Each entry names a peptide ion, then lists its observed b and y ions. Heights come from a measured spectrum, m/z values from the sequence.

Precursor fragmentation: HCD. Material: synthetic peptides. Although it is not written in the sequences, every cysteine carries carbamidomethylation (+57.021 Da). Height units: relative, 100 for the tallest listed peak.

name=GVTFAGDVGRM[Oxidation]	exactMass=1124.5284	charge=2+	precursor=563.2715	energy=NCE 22
Ion m/z & Abund % & Annotation \\
650.2927 & 100 & y(6) \\
721.3298 & 76 & y(7) \\
485.2266 & 58 & y(9) 2+ \\
868.3982 & 33 & y(8) \\
476.2504 & 27 & b(5) \\
258.1448 & 27 & b(3) \\
379.1758 & 23 & y(3) \\
434.7027 & 17 & y(8) 2+ \\
969.4459 & 16 & y(9) \\
478.2442 & 15 & y(4) \\
593.2712 & 15 & y(5) \\
157.0972 & 10 & b(2) \\
960.4897 & 8 & b(10) \\
405.2133 & 7 & b(4) \\
747.3672 & 7 & b(8) \\
166.0532 & 7 & y(1) \\
648.2988 & 4 & b(7) \\
533.2719 & 4 & b(6) \\
804.3887 & 4 & b(9) \\
322.1544 & 3 & y(2) \\
361.1685 & 1 & y(7) 2+ \\
534.7607 & 1 & y(10) 2+ \\
480.7485 & 1 & b(10) 2+ \\

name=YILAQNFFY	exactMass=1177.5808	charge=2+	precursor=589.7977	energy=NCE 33
Ion m/z & Abund % & Annotation \\
182.0812 & 100 & y(1) \\
329.1496 & 36 & y(2) \\
277.1547 & 33 & b(2) \\
589.3344 & 27 & b(5) \\
703.3774 & 20 & b(6) \\
850.4457 & 17 & b(7) \\
590.2609 & 17 & y(4) \\
390.2387 & 13 & b(3) \\
461.2758 & 7 & b(4) \\

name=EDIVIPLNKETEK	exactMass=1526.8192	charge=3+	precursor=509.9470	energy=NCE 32
Ion m/z & Abund % & Annotation \\
479.7638 & 100 & y(8) 2+ \\
958.5204 & 29 & y(8) \\
536.3058 & 23 & y(9) 2+ \\
748.3835 & 11 & y(6) \\
861.4677 & 8 & y(7) \\
245.0768 & 7 & b(2) \\
634.3406 & 4 & y(5) \\
147.1128 & 3 & y(1) \\
585.8401 & 3 & y(10) 2+ \\
431.2375 & 3 & y(7) 2+ \\
506.2457 & 2 & y(4) \\
377.2031 & 2 & y(3) \\
1071.6045 & 2 & y(9) \\
358.1609 & 2 & b(3) \\
642.3821 & 1 & y(11) 2+ \\
374.6954 & 1 & y(6) 2+ \\
457.2293 & 1 & b(4) \\
276.1554 & 1 & y(2) \\
699.8956 & 1 & y(12) 2+ \\
317.6740 & 1 & y(5) 2+ \\
1170.6729 & 1 & y(10) \\

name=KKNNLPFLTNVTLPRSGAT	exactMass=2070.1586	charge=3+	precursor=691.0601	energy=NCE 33
Ion m/z & Abund % & Annotation \\
802.4418 & 100 & y(8) \\
588.3100 & 93 & y(6) \\
701.3940 & 31 & y(7) \\
598.3671 & 23 & b(5) \\
129.1022 & 20 & b(2) 2+ \\
901.5101 & 17 & y(9) \\
1015.5531 & 16 & y(10) \\
585.8351 & 15 & b(10) 2+ \\
186.1237 & 11 & b(3) 2+ \\
120.0655 & 10 & y(1) \\
1116.6007 & 9 & y(11) \\
842.4883 & 8 & b(7) \\
478.2898 & 8 & b(8) 2+ \\
955.5724 & 7 & b(8) \\
421.7478 & 7 & b(7) 2+ \\
635.3693 & 7 & b(11) 2+ \\
528.8137 & 6 & b(9) 2+ \\
294.6586 & 5 & y(6) 2+ \\
246.1323 & 4 & y(5) 2+ \\
257.1972 & 4 & b(2) \\
491.2572 & 4 & y(5) \\
1056.6200 & 3 & b(9) \\
1170.6630 & 3 & b(10) \\
348.2136 & 3 & b(6) 2+ \\
485.2831 & 2 & b(4) \\
685.8932 & 2 & b(12) 2+ \\
695.4199 & 2 & b(6) \\
351.2007 & 2 & y(7) 2+ \\
371.2401 & 2 & b(3) \\
742.4352 & 1 & b(13) 2+ \\
191.1026 & 1 & y(2) \\
299.6872 & 1 & b(5) 2+ \\
1229.6848 & 1 & y(12) \\
976.5574 & 1 & b(18) 2+ \\
737.4066 & 1 & y(14) 2+ \\
243.1452 & 1 & b(4) 2+ \\